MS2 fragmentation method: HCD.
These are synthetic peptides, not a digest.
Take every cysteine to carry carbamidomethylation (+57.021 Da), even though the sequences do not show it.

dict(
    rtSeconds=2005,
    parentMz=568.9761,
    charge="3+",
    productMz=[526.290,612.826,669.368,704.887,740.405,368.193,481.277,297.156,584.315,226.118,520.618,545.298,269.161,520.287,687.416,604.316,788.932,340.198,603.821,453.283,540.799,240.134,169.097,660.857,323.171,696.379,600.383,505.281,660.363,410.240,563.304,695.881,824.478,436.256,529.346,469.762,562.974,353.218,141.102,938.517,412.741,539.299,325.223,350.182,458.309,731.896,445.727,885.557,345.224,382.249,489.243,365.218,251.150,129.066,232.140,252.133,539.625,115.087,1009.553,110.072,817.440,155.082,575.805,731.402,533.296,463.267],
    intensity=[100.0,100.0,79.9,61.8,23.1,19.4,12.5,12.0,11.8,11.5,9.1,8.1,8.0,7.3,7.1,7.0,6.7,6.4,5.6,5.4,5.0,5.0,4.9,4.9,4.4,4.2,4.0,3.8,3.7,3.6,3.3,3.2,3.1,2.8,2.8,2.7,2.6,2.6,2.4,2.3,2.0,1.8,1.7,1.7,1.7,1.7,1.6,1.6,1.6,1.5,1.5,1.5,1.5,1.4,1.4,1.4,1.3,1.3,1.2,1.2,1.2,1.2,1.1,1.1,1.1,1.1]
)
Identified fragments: imm. H at 110.07, b2 at 129.07, internal PA-28 at 141.10, internal GP at 155.08, internal PA at 169.10, b3 at 226.12, y2 at 232.14, internal PAA at 240.13, a4 at 269.16, b4 at 297.16, a5 at 340.20, y3 at 345.22, b5-18 at 350.18, internal PAAL at 353.22, b5 at 368.19, internal PAALG at 410.24, y8^2 at 412.74, a6 at 453.28, y4 at 458.31, b6-18 at 463.27, y9^2 at 469.76, b6 at 481.28, y10^2 at 505.28, b7-18 at 520.29, y17^3 at 526.29, y5 at 529.35, y11^2 at 540.80, y18^3 at 545.30, p-18^3 at 562.97, p-17^3 at 563.30, y12-17^2 at 575.81, y12^2 at 584.32, y6 at 600.38, y13-18^2 at 603.82, y13-17^2 at 604.32, y13^2 at 612.83, y14-18^2 at 660.36, y14-17^2 at 660.86, y14^2 at 669.37, y7 at 687.42, y15-18^2 at 695.88, y15-18^2 13C at 696.38, y15^2 at 704.89, y16-18^2 at 731.40, y16-17^2 at 731.90, y16^2 at 740.41, y17^2 at 788.93, y18^2 at 817.44, y8 at 824.48, y9 at 938.52, y10 at 1009.55
Candidate peptides:
1. AGPAALGSAANHSAALLGR (0.99)
Monoisotopic mass: 1703.9067 Da; Error: -0.1 ppm; Share of listed intensity explained: 94%; Observed mass: 1703.906 Da